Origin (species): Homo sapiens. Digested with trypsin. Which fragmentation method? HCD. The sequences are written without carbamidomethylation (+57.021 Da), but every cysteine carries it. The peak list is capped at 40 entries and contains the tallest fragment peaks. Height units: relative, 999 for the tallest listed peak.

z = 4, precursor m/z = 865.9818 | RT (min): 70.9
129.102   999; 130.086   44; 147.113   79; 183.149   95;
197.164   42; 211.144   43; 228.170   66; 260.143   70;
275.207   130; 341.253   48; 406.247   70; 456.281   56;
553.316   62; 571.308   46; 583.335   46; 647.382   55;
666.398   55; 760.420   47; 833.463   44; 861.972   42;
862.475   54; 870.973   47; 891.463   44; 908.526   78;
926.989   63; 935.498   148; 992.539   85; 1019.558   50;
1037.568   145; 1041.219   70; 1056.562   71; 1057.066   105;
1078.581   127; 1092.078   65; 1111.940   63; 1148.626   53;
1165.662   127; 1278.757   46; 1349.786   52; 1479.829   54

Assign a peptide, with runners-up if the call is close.
KVIDDTNITRLQLETEIEALKEELLFMKK, 0.99

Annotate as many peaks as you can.
- y1, 147.113
- y2, 275.207
- y3, 406.247
- y4, 553.316
- y5, 666.398
- y7, 908.526
- y8, 1037.568
- y9, 1165.662
- y9²⁺, 583.335
- y10, 1278.757
- y11, 1349.786
- y27³⁺, 1078.581
- b2, 228.170
- b3, 341.253
- b4, 456.281
- b5, 571.308
- b15²⁺, 870.973
- b16²⁺, 935.498
- b18²⁺, 1056.562
- b19²⁺, 1092.078
- b20²⁺, 1148.626
- y1-H2O, 129.102
- y1-NH3, 130.086
- y8-H2O, 1019.558
- b2-NH3, 211.144
- b15-H2O²⁺, 861.972
- b16-NH3²⁺, 926.989
- MK internal, 260.143
- b15-H2O²⁺ 13C, 862.475
- b18²⁺ 13C, 1057.066

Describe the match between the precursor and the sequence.
The calculated value is m/z 865.9797, and the resulting error is +2.4 ppm.